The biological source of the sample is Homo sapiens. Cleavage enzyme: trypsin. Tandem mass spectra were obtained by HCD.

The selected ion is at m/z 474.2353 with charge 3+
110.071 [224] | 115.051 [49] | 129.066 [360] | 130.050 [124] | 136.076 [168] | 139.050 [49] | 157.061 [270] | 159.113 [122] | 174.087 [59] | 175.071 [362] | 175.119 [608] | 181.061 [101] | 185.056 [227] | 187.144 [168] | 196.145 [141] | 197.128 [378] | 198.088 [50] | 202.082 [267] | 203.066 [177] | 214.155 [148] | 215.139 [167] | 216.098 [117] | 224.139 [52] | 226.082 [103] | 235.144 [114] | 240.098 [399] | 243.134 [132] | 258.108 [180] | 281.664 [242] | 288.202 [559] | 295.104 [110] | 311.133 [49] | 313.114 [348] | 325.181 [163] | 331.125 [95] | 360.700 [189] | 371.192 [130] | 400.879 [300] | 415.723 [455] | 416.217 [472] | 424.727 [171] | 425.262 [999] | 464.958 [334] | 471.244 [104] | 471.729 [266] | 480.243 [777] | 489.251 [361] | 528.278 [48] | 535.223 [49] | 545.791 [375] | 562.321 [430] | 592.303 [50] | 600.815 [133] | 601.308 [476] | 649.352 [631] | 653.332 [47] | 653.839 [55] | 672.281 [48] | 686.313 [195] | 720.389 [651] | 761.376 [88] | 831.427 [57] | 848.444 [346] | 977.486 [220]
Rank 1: N(+0.98)SQIEQASHHLR - 0.90; or NSQ(+0.98)IEQASHHLR - 0.05
Modifications: deamidation on N1
Elemental formula: C58H93N21O21
Theoretical neutral mass: 1419.6855 Da
Intensity explained: 72%
Cleavages seen: 11 of 11
Protein match: Cell adhesion molecule CEACAM21 (CEACAM21, Q3KPI0)
Location: 128-139
Taxon: Homo sapiens
Measured neutral mass: 1419.684 Da
Order taken from the database: none
Matched peaks for the first candidate: 110.071 [imm. H], 175.071 [a2+], 175.119 [y1+], 185.056 [b2-H2O+], 198.088 [int SQ-H2O], 203.066 [b2+], 215.139 [int IE-CO], 216.098 [int SQ], 240.098 [int EQ-H2O], 243.134 [int IE], 258.108 [int EQ], 281.664 [y4++], 288.202 [y2+], 313.114 [b3-H2O+], 325.181 [y5++], 331.125 [b3+], 360.700 [y6++], 371.192 [int QIE], 415.723 [y7-H2O++], 416.217 [y7-NH3++], 424.727 [y7++], 425.262 [y3+], 480.243 [y8-H2O++], 489.251 [y8++], 545.791 [y9++], 562.321 [y4+], 600.815 [y10-H2O++], 601.308 [y10-NH3++], 649.352 [y5+], 653.332 [y11++], 653.839 [y11++ 13C], 720.389 [y6+], 831.427 [y7-NH3+], 848.444 [y7+], 977.486 [y8+]